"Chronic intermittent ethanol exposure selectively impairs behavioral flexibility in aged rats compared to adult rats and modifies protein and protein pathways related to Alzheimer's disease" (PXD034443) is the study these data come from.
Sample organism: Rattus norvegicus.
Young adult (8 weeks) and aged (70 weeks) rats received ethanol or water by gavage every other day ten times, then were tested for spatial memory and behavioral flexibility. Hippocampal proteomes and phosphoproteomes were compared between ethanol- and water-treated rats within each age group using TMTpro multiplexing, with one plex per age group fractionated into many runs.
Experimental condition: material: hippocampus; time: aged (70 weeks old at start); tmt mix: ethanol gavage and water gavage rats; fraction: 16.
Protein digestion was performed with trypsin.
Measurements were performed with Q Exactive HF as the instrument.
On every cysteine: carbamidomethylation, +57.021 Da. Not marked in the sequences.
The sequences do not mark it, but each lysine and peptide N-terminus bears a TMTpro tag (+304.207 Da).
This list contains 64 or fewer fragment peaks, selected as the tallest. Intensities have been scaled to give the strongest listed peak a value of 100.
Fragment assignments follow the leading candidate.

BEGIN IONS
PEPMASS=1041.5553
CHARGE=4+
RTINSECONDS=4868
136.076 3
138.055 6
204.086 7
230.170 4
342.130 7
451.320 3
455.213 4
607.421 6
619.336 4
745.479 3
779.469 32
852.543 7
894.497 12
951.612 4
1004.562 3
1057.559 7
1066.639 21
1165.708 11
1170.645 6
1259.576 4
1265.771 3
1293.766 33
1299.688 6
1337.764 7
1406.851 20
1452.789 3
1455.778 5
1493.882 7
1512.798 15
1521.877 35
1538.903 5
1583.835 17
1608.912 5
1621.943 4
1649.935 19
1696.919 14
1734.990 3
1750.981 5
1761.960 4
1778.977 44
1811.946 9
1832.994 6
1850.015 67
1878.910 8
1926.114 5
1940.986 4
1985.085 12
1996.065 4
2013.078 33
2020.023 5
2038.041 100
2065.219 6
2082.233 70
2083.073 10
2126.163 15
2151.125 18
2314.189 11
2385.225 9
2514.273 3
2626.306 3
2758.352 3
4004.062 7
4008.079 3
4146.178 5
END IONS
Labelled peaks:
| m/z | ion |
|---|---|
| 451.320 | y(1) +K |
| 607.421 | y(2) +R |
| 779.469 | y(4) +GD |
| 894.497 | y(5) +N(deam) |
| 1057.559 | y(6) +Y |
| 1170.645 | y(7) +I |
| 1299.688 | y(8) +E |
| 1455.778 | y(10) +GV |
| 1512.798 | y(11) +G |
| 1583.835 | y(12) +A |
| 1696.919 | y(13) +I |
| 1811.946 | y(14) +D |
| 1940.986 | y(15) +E |
| 2038.041 | y(16) +P |
| 2151.125 | y(17) +L |
| 2314.189 | y(18) +Y |
| 2385.225 | y(19) +A |
| 2514.273 | y(20) +E |
| 852.543 | b(2) +KD |
| 951.612 | b(3) +V |
| 1066.639 | b(4) +D |
| 1165.708 | b(5) +V |
| 1293.766 | b(6) +Q |
| 1406.851 | b(7) +I |
| 1521.877 | b(8) +D |
| 1649.935 | b(9) +Q |
| 1778.977 | b(10) +E |
| 1850.015 | b(11) +A |
| 2013.078 | b(12) +Y |
| 2126.163 | b(13) +L |
| 2020.023 | y(16)-H2O |
| 1761.960 | b(10)-NH3 |
| 1832.994 | b(11)-NH3 |
| 1996.065 | b(12)-NH3 |
| 1265.771 | a(6) |
| 1493.882 | a(8) |
| 1621.943 | a(9) |
| 1750.981 | a(10) |
| 1985.085 | a(12) |
| 342.130 | internal PED |
| 455.213 | internal LPED |
| 136.076 | Y immonium |
Matches:
1. KDVDVQIDQEAYLPEDIAGGVEIYN(deam)GDRK: 0.99
Modifications: deamidation on N25
Elemental formula: C165[13C]21H295N39[15N]6O61
Precursor mass error: +0.7 ppm
Share of listed intensity explained: 79%
Cleavages seen: 25 of 28
Protein: ATPase H+ transporting V1 subunit E1 (Atp6v1e1, A0A8I6GFS9)
Organism: Rattus norvegicus
Precursor neutral mass: 4162.192 Da
Residues whose order the peaks leave open: K1-D2, G20-V21, G26-D27